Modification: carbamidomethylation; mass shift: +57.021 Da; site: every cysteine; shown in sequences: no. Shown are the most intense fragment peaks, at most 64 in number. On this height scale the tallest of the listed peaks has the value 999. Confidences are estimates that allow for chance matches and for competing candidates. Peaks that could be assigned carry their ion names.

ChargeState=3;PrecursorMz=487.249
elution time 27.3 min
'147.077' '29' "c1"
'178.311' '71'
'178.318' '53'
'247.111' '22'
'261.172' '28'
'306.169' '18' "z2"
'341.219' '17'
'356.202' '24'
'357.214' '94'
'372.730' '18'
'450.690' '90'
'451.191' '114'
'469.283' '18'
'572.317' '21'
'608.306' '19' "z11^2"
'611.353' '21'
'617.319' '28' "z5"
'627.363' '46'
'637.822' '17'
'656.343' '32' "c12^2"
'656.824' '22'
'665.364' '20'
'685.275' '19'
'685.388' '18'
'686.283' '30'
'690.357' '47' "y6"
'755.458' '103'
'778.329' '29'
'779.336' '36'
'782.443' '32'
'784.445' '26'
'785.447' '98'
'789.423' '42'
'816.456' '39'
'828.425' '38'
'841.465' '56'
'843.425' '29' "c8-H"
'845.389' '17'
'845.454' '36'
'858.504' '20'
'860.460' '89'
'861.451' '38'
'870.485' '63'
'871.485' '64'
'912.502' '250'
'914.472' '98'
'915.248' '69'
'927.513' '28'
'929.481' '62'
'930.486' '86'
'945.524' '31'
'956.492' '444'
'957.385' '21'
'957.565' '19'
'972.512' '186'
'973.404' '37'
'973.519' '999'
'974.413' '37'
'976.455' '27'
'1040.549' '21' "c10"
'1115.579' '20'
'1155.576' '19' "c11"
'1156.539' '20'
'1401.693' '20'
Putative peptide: EVSNRPSGVPDRF (strong)
Modifications: none
Observed mass: 1458.725 Da

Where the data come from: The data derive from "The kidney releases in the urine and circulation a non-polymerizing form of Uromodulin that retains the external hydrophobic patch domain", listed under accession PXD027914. The analysed material came from Homo sapiens. Sample details: method: Orbitrap Fusion Lumos, chymotrypsin digest, EThcD. Digest: chymotrypsin. Fragment ions were generated by EThcD.